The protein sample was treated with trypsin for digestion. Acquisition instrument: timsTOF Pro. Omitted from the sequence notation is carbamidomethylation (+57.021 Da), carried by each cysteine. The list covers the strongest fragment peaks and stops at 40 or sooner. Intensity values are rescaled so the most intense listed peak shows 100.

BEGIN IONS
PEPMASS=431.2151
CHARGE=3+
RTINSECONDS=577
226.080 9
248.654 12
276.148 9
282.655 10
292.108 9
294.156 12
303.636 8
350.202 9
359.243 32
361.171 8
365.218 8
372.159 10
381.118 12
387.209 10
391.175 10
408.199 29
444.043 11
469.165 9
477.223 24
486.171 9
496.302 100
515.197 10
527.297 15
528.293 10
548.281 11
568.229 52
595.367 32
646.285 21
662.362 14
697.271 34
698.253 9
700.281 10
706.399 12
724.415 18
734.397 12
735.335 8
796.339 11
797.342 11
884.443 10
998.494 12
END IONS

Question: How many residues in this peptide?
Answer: 11 amino acid residues.

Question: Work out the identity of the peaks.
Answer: 359.243: y3, 496.302: y4, 248.654: y4 2+, 595.367: y5, 724.415: y6, 884.443: y7, 998.494: y8, 294.156: b3, 408.199: b4, 568.229: b5, 697.271: b6, 796.339: b7, 706.399: y6-H2O, 276.148: b3-H2O, 391.175: b4-NH3, 797.342: b7 13C

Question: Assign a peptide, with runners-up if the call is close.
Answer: HGVNCEVHALR - near certain, 99%

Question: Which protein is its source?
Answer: Uncharacterized protein (XAT740_LOCUS26064, A0A814ZRC0, Adineta ricciae), residues 2671 to 2681 (shared; other genes: 1).